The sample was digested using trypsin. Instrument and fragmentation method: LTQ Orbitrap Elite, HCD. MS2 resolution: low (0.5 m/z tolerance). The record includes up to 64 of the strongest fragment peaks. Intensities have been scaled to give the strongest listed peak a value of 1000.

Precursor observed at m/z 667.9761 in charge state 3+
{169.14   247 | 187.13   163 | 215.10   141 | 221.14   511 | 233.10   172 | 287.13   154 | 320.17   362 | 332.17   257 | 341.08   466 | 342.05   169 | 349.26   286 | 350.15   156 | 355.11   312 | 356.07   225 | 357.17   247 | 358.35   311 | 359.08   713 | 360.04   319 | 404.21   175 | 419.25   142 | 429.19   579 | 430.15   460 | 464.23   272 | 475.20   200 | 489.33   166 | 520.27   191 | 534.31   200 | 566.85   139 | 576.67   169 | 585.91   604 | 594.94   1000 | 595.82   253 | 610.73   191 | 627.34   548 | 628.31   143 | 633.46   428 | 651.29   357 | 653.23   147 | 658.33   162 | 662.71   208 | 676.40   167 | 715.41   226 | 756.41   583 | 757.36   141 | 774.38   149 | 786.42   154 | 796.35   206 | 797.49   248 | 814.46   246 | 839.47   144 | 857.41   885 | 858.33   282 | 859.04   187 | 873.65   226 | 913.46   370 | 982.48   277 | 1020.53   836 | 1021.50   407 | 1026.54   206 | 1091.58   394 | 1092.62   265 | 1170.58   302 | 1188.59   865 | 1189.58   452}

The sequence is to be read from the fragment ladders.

From precursor m/z 667.9761 and charge 3+, the neutral mass comes to 2000.906 Da.

The y ladder begins at 19.018 (water plus a proton) and is read from the C-terminus:
y 349.26: +330.24 = a stretch that the mass alone does not identify
y 464.23: +114.97 = D
y 627.34: +163.11 = Y
y 756.41: +129.07 = E
y 857.41: +101.00 = T
y 1020.53: +163.12 = Y
y 1091.58: +71.05 = A
y 1188.59: +97.01 = P
MH+ - last y ion: 813.32 = a stretch that the mass alone does not identify

b series, N-terminal residue first, counted from a proton (1.007):
b2 221.14: +220.13 = perhaps G + Y (order unknown)
b3 320.17: +99.03 = V
b4 419.25: +99.08 = V
b5 520.27: +101.02 = T
b6 651.29: +131.02 = M
b7 814.46: +163.17 = Y
b9 982.48: +168.02 = perhaps A + P (order unknown)

That gives <gap 220.13>VVTMYPAYTEYD<gap 330.24>; these steps do not settle the rest.

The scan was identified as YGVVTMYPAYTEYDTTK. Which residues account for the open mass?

- YG: calculated 220.085, observed 220.13
- TTK: calculated 330.190, observed 330.24
Total: 2000.908 Da calculated, 2000.906 Da from the precursor.

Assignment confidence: 99%
Assigned peaks:
b2	221.14
b3	320.17
y3	349.26
b4	419.25
y4	464.23
b5	520.27
y10++	594.94
y5	627.34
y5 isotope	628.31
b6	651.29
y11++	676.40
y6	756.41
y6 isotope	757.36
a7	786.42
b7-H2O	796.35
b7	814.46
y7-H2O	839.47
y7	857.41
y7 isotope	858.33
b9	982.48
y8	1020.53
y8 isotope	1021.50
y9	1091.58
y9 isotope	1092.62
y10	1188.59
y10 isotope	1189.58